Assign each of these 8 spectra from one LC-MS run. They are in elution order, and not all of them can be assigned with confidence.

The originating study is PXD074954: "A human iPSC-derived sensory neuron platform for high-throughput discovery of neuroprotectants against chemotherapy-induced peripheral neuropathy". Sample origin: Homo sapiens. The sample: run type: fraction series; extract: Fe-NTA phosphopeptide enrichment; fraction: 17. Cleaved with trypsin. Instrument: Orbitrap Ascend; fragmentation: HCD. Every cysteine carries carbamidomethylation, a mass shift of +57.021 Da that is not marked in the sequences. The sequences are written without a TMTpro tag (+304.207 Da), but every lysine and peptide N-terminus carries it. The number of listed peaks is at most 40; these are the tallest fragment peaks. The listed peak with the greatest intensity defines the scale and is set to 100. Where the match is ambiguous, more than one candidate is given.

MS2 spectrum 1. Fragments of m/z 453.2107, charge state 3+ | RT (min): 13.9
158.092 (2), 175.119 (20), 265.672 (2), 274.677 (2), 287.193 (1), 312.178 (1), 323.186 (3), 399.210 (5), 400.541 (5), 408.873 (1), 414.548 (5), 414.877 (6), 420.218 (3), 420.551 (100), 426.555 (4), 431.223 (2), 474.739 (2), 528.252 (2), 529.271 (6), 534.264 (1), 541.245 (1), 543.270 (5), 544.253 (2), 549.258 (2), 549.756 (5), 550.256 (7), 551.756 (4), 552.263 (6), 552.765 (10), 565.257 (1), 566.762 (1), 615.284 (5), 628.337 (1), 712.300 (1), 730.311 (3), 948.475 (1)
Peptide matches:
* S(+79.97)RDSSHER | 80%
* S(+79.97)RDSSEHR | 5%
* none of these | 15%
Two adjacent residues could be the other way round.
Fragment assignments, assuming the first: 420.55 prec-H3PO4^3 | 175.12 y1 | 543.27 b7-H3PO4^2 | 615.28 y5 | 730.31 y6 | 323.19 b3-H3PO4^2 | 158.09 y1-NH3 | 528.25 y4 | 265.67 b2-H3PO4^2 | 712.30 y6-H2O

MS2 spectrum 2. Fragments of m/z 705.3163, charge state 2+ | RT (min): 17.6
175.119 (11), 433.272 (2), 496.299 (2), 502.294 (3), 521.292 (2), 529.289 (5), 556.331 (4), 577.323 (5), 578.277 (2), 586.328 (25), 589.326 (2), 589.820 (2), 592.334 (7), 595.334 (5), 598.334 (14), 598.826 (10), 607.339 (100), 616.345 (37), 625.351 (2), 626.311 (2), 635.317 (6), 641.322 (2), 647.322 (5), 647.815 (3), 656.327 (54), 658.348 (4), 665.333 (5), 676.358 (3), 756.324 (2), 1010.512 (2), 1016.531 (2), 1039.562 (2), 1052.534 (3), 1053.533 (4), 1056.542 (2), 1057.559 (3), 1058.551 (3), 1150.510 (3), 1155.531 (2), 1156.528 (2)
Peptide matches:
* GAS(+79.97)SS(+79.97)PQRR | 45%
* GASS(+79.97)S(+79.97)PQRR | 30%
* none of these | 25%
The site of the modification is ambiguous.
Fragment assignments, assuming the first: 656.33 prec-H3PO4^2 | 175.12 y1 | 556.33 y4 | 502.29 b3-H3PO4 | 589.33 b4-H3PO4 | 625.35 y5-H3PO4 | 756.32 b5-H3PO4 | 433.27 b2

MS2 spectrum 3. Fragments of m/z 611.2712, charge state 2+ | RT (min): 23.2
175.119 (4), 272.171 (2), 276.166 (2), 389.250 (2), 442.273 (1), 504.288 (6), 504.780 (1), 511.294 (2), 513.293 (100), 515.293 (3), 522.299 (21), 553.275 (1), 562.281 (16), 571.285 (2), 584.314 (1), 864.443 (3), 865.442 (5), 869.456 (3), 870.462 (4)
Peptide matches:
* HGS(+79.97)S(+79.97)ITR | 35%
* HGS(+79.97)S(+79.97)LTR | 35%
* none of these | 30%
The sequence fits with Ile and with Leu.
Fragment assignments, assuming the first: 562.28 prec-H3PO4^2 | 175.12 y1 | 389.25 y3 | 276.17 y2 | 442.27 b1

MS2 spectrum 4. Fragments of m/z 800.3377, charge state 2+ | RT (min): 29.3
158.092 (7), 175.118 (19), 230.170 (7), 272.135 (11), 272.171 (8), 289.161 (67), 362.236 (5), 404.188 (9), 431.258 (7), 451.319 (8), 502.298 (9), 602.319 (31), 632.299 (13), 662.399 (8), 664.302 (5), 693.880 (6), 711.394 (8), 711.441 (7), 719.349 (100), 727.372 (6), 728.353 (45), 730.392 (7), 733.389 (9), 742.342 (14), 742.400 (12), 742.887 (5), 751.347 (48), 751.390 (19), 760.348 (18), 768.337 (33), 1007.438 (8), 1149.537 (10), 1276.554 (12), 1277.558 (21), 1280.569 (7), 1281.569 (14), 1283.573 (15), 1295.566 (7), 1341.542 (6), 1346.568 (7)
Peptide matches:
* GS(+79.97)YM(+15.99)EVEDNR | 85%
* GSY(+79.97)M(+15.99)EVEDNR | 10%
The site of the modification is ambiguous.
Fragment assignments, assuming the first: 289.16 y2 | 751.35 prec-H3PO4^2 | 768.34 prec-CH4SO^2 | 175.12 y1 | 632.30 y5 | 272.14 y2-NH3 | 404.19 y3 | 1007.44 y8-CH4SO | 158.09 y1-NH3 | 431.26 b2-H3PO4 | 362.24 b1 | 664.30 a3

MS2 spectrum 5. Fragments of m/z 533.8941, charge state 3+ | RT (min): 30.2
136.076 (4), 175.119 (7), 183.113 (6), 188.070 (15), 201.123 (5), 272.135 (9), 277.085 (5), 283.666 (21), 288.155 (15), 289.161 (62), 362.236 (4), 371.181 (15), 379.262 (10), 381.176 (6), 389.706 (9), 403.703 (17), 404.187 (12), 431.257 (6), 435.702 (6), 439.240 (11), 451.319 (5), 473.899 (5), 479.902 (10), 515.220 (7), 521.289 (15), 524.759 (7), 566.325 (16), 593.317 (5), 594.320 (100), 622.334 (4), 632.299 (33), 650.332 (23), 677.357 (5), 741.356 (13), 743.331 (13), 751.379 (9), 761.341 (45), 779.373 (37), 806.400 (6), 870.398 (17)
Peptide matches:
* GS(+79.97)YM(+15.99)EVEDNR | 99%
Fragment assignments: 594.32 b3-H3PO4 | 289.16 y2 | 761.34 y6 | 632.30 y5 | 870.40 b5-H3PO4 | 741.36 b4-H3PO4 | 743.33 y6-H2O | 404.19 y3 | 272.14 y2-NH3 | 175.12 y1 | 515.22 y4-H2O | 431.26 b2-H3PO4 | 381.18 y6^2 | 277.09 int. M(+15.99)E | 362.24 b1 | 136.08 immonium Y

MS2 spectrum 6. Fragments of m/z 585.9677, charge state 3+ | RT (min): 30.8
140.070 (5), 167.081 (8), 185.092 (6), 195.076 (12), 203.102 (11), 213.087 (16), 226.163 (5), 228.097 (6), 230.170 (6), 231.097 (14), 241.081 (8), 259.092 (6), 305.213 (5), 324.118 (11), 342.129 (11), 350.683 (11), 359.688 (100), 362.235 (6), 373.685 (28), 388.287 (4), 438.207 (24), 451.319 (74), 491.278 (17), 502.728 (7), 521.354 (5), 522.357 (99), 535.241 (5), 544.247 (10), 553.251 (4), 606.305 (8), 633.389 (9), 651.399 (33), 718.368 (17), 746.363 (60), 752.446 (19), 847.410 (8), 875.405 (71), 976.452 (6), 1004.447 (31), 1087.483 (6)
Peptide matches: unidentified

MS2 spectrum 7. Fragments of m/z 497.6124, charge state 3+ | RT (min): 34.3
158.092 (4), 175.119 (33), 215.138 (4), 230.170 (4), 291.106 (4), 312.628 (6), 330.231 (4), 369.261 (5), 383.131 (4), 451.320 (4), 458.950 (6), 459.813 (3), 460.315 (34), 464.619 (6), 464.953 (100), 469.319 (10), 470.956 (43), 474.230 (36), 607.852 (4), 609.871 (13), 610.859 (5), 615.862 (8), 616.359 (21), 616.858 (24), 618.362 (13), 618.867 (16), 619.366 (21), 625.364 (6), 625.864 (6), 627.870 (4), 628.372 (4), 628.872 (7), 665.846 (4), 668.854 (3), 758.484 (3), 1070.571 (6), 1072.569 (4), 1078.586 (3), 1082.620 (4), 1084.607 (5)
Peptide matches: not identified

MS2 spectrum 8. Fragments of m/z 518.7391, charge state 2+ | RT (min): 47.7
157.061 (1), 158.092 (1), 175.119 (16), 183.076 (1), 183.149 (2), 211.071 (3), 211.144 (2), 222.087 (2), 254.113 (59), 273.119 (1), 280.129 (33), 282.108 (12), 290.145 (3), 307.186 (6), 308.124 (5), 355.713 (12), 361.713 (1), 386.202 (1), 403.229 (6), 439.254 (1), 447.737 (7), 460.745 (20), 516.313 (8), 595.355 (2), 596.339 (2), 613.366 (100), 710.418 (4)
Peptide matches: no peptide assigned